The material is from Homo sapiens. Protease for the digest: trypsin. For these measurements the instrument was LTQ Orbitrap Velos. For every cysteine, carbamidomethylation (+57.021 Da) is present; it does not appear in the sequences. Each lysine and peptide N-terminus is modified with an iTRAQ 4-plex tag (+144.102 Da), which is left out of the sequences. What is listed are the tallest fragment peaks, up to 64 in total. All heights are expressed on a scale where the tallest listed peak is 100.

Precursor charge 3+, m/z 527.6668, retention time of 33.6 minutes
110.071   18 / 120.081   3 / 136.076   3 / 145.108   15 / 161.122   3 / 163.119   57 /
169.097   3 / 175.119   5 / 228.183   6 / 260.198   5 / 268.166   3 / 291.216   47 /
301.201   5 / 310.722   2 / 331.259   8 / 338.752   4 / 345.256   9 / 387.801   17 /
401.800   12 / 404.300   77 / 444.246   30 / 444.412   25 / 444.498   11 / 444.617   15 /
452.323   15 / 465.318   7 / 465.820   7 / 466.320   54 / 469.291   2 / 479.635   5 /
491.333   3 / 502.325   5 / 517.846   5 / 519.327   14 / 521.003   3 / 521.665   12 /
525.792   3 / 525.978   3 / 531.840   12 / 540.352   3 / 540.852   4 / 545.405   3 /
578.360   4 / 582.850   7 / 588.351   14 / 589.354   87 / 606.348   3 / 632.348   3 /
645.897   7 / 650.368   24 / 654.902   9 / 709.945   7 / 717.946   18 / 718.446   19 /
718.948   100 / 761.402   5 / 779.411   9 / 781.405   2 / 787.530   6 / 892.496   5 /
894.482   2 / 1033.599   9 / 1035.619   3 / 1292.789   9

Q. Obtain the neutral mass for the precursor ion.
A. Take the m/z, subtract 1.00728, multiply what remains by 3, and you get 1579.979 Da.

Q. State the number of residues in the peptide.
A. Residue count: 8.

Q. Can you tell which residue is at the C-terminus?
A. K, that is, lysine.

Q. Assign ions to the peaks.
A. 145.11 -> tag ion; 291.22 -> y1; 345.26 -> b2²⁺; 401.80 -> b3²⁺; 404.30 -> y2; 466.32 -> b4²⁺; 519.33 -> y3; 521.67 -> precursor-H2O³⁺; 531.84 -> b5²⁺; 582.85 -> y7²⁺; 589.35 -> b6²⁺; 645.90 -> b7²⁺; 650.37 -> y4; 761.40 -> y5-H2O; 779.41 -> y5; 892.50 -> y6

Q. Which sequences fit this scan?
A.
  KKLEMDLK	high

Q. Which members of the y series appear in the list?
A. y1, y2, y3, y4, y5, y6 and y7.